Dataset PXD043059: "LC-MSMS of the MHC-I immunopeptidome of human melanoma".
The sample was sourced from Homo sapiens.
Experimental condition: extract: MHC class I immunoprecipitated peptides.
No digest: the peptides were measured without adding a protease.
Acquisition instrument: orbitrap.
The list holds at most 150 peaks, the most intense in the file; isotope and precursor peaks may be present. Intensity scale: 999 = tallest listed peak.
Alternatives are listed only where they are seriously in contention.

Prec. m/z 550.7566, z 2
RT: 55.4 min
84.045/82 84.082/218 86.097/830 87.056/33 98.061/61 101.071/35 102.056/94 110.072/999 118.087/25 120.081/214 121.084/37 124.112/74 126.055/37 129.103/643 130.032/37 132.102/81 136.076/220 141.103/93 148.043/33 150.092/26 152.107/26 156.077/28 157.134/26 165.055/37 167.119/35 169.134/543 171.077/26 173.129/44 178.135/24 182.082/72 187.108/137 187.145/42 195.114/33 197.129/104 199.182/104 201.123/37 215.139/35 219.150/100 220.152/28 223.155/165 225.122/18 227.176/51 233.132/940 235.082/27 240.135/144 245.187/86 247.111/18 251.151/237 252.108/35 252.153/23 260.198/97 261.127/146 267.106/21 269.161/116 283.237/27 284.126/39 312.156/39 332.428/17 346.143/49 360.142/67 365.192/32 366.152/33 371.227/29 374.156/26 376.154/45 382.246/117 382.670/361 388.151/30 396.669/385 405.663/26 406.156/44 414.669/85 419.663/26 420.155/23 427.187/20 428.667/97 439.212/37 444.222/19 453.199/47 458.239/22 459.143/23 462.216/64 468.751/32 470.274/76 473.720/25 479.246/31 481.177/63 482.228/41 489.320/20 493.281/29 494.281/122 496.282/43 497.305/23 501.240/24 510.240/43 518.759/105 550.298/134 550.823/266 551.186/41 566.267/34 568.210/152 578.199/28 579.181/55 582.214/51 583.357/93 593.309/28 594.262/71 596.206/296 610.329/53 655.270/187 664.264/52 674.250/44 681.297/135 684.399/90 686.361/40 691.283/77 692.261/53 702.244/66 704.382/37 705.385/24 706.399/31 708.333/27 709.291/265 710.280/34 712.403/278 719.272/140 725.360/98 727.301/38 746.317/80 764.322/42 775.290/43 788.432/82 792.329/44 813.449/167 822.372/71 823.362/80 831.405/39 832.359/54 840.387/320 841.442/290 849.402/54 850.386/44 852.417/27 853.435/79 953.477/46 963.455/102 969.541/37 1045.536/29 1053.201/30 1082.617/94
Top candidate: M[Oxidation]LDDNNHLI
Probability correct: 0.99
Modifications: oxidation on M1
Molecular formula: C45H73N13O17S
Matched intensity: 35%
Backbone bonds with an ion: 7 of 8
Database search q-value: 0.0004
Taxon: Homo sapiens
Residues the ladder does not order: none
Fragment ions:
110.072: imm H
233.132: a2+
86.097: imm L/I
840.387: y7+
655.270: b6-CH4SO+
261.127: b2+
240.135: y4-NH3++
719.272: b6+
382.246: y3+
518.759: parent-CH4SO++
197.129: b2-CH4SO+
725.360: y6+
428.667: b7++
245.187: y2+
132.102: y1+
823.362: y7-NH3+
822.372: y7-H2O+
702.244: b6-NH3+
481.177: int DNNH
610.329: y5+
227.176: y2-H2O+
953.477: y8+
376.154: b3+
792.329: b7-CH4SO+
312.156: b3-CH4SO+
366.152: int NNH
87.056: imm N
365.192: int NHL
593.309: y5-NH3+
708.333: y6-NH3+
419.663: b7-H2O++
420.155: b7-NH3++
427.187: b4-CH4SO+